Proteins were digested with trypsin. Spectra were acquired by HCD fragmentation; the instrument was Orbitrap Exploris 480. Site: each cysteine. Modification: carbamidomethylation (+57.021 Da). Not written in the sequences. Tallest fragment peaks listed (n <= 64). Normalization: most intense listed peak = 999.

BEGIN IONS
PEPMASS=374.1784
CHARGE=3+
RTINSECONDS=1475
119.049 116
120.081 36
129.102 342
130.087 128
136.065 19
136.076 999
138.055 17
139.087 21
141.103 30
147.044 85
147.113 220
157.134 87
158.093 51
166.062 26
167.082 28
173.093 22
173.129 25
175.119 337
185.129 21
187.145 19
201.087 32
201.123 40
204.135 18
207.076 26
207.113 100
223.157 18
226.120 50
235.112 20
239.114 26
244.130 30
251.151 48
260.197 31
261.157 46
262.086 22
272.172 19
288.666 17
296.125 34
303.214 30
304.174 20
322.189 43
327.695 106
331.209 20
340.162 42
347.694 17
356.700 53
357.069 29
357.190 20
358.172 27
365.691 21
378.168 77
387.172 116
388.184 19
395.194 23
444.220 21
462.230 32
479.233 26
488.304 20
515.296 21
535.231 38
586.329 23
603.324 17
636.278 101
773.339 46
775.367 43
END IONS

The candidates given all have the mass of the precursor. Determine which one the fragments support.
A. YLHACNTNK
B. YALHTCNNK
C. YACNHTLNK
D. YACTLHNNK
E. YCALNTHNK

It is B, YALHTCNNK. The counts of b and y ions that match are 4 for A, 7 for B, 4 for C, 4 for D and 3 for E.

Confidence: 99%
Peaks accounted for:
- Imm-Y, 136.076
- y1-H2O, 129.102
- y1, 147.113
- y1-NH3, 130.087
- y6^2, 387.172
- y5, 636.278
- a2, 207.113
- int(AL-CO), 157.134
- y6-H2O^2, 378.168
- int(LH), 251.151
- y2, 261.157
- y6, 773.339
- int(ALH), 322.189
- y4, 535.231
- y2-NH3, 244.130
- y3-NH3, 358.172
- int(HT), 239.114
- y8^2, 479.233
- int(TC), 262.086
- int(AL), 185.129
- y3-H2O, 357.190
- int(LH-CO), 223.157